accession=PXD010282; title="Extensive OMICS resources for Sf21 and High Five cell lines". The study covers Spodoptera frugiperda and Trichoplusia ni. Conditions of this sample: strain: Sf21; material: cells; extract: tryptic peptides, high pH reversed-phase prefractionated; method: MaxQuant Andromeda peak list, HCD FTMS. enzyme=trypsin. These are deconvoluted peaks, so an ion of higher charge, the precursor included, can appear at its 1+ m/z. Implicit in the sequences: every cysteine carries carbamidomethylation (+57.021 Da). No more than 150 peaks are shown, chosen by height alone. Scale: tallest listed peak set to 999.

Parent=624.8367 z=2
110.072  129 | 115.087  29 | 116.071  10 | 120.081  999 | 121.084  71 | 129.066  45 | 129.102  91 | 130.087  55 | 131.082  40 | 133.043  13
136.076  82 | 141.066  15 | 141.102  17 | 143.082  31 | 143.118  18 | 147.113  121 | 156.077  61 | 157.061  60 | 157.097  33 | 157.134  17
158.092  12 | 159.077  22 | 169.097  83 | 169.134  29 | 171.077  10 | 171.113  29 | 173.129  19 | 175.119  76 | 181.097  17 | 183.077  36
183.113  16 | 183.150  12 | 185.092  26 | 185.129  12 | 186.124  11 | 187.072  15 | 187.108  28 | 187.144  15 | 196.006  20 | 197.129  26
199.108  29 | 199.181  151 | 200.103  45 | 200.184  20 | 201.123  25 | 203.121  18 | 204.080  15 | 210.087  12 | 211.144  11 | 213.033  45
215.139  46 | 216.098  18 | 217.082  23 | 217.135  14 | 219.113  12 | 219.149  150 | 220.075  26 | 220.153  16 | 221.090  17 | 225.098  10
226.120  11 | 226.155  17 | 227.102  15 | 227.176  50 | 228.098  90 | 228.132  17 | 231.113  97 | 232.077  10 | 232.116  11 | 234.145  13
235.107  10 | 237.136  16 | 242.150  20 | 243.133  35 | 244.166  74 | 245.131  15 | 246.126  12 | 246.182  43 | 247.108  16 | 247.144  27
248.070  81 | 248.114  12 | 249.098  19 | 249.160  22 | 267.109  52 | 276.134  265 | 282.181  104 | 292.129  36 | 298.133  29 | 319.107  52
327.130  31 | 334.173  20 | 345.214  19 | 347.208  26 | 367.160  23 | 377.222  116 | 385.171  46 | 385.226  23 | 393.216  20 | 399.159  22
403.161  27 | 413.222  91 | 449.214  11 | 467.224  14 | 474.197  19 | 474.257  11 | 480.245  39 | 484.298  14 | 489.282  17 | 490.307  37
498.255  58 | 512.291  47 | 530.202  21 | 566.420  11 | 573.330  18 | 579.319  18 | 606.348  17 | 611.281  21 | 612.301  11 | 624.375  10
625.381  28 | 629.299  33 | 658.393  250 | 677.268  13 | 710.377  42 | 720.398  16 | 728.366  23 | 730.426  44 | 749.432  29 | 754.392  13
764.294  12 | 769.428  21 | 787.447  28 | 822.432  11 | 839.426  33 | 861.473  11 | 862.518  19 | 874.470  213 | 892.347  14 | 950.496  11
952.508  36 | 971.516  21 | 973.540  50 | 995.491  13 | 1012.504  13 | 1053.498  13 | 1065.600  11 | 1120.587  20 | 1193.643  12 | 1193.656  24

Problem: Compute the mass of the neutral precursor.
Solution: Subtract 1.00728 from the m/z and multiply the result by 2: 1247.659 Da.

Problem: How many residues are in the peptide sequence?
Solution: Residues: 12.

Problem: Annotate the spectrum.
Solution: {"147.113": "y1 +K", "246.182": "y2 +V", "377.222": "y3 +M", "490.307": "y4 +I", "658.393": "y6 +PA", "787.447": "y7 +E", "874.470": "y8 +S", "973.540": "y9 +V", "129.066": "b2 +GA", "276.134": "b3 +F", "129.102": "y1-H2O", "130.087": "y1-NH3", "769.428": "y7-H2O", "141.102": "PA-CO internal", "157.134": "AI-CO internal", "169.097": "PA internal", "185.129": "AI internal", "187.108": "VS internal", "199.108": "EP-CO internal", "217.082": "SE internal", "217.135": "IM-CO internal", "219.113": "AF internal", "219.149": "FV-CO internal", "227.102": "EP internal", "245.131": "IM internal", "247.144": "FV internal", "282.181": "PAI internal", "385.171": "SEPA internal", "413.222": "PAIM internal", "512.291": "PAIMV internal", "120.081": "imm(F)", "121.084": "imm(F) 13C", "220.153": "FV-CO internal 13C"}

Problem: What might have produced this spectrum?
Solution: GAFVSEPAIMVK (secure)

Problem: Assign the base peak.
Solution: The m/z 120.081 peak is imm(F), meaning the immonium ion of phenylalanine.

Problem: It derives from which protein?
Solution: Kinesin-like protein KIF13A isoform X1 (LOC118282029, A0A9R0DWN1, Spodoptera frugiperda), residues 723 to 734; it is shared, with other genes numbering 2.

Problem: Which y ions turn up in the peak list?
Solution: y1, y2, y3, y4, y6, y7, y8 and y9.

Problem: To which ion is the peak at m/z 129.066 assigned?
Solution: The signal at m/z 129.066 is annotated b2: the first 2 residues (GA), charge 1+.